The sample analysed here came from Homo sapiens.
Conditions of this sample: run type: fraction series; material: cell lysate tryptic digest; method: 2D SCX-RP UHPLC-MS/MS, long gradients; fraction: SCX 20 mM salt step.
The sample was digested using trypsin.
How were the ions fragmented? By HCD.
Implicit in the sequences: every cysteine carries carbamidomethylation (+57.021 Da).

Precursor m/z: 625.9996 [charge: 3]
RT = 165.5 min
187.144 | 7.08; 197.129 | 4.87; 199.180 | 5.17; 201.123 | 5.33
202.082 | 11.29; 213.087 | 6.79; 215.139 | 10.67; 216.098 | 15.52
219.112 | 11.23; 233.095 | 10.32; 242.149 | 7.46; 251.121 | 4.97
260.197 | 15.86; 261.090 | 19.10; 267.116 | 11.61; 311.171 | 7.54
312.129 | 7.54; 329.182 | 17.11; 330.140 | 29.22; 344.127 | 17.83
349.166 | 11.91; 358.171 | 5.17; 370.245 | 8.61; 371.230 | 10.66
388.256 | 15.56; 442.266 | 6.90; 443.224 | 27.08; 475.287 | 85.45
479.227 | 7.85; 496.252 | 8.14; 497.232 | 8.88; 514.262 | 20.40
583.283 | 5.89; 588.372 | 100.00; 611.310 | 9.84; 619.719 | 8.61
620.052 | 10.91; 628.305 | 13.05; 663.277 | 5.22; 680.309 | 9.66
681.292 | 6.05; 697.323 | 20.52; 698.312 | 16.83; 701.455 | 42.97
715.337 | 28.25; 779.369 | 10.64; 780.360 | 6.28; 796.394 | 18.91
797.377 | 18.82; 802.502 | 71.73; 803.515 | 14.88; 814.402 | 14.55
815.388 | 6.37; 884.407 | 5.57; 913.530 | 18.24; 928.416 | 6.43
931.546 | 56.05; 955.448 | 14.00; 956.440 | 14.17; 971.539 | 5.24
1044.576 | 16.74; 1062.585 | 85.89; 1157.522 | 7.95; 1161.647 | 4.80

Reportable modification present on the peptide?
Yes, report deamidation on Q10.

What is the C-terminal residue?
The residue is lysine (K).

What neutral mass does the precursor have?
Take the m/z, subtract 1.00728, multiply what remains by 3, and you get 1874.977 Da.

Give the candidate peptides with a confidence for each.
NSQLANSVMQ[Deamidated]TLLSQLK (confidence 0.99)

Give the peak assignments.
internal TL-CO at 187.144; internal TL-H2O at 197.129; internal LS at 201.123; b2 at 202.082; internal TL at 215.139; internal SQ at 216.098; internal MQ[Deamidated]-CO at 233.095; internal QL at 242.149; y2 at 260.197; internal MQ[Deamidated] at 261.090; internal SQL-H2O at 311.171; b3-H2O at 312.129; internal SQL at 329.182; b3 at 330.140; y3-H2O at 370.245; y3-NH3 at 371.230; y3 at 388.256; internal LLSQ at 442.266; b4 at 443.224; y4 at 475.287; b5-H2O at 496.252; b5-NH3 at 497.232; b5 at 514.262; y5 at 588.372; b6 at 628.305; b7-H2O at 697.323; b7-NH3 at 698.312; y6 at 701.455; b7 at 715.337; b8-H2O at 796.394; b8-NH3 at 797.377; y7 at 802.502; b8 at 814.402; y8-H2O at 913.530; b9-NH3 at 928.416; y8 at 931.546; y9-H2O at 1044.576; y9 at 1062.585; b11-H2O at 1157.522; y10 at 1161.647

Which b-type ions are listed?
b2, b3, b4, b5, b6, b7 and b8.

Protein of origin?
Fanconi anemia group I protein (FANCI, Q9NVI1), residues 616 to 632.

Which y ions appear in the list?
y2, y3, y4, y5, y6, y7, y8, y9 and y10.

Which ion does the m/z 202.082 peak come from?
The peak at m/z 202.082 belongs to b2, i.e. the first 2 residues (NS), charge 1+.